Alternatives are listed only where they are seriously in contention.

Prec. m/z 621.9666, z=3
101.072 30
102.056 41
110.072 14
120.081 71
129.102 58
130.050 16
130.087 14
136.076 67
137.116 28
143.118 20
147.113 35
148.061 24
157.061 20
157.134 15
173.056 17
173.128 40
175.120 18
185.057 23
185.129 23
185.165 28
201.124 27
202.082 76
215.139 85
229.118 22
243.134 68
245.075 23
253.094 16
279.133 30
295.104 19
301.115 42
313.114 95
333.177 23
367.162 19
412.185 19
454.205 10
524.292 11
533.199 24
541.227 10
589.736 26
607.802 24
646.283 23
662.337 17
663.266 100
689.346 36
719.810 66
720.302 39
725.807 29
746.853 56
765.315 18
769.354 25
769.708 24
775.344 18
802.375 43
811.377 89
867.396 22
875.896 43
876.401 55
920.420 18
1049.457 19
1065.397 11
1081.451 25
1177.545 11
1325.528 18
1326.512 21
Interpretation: IEEN[Deamidated]SLKEEESIEGEK 0.99
Monoisotopic mass: 1862.8633 Da
Precursor mass error: +7.9 ppm
Species: Homo sapiens
Residues whose order the peaks leave open: S5-L6, S11-E13, G14-E15
Fragment matches: 102.056 [imm. E] | 129.102 [y1-H2O] | 130.087 [y1-NH3] | 147.113 [y1] | 215.139 [a2] | 243.134 [b2] | 333.177 [y3] | 662.337 [y6] | 689.346 [y12 2+] | 746.853 [y13 2+] | 802.375 [y14-H2O 2+] | 811.377 [y14 2+] | 867.396 [y15-NH3 2+] | 875.896 [y15 2+] | 876.401 [y15 2+ M+1] | 920.420 [y8] | 1049.457 [y9] | 1177.545 [y10]

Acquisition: Taxonomy: Homo sapiens. Recorded for this sample: material: prostate tissue (FFPE radical prostatectomy); extract: whole cell protein extract, SAX fractionated; method: Super-SILAC spike-in reference, Q Exactive. The digesting enzyme was trypsin. Acquired with HCD fragmentation.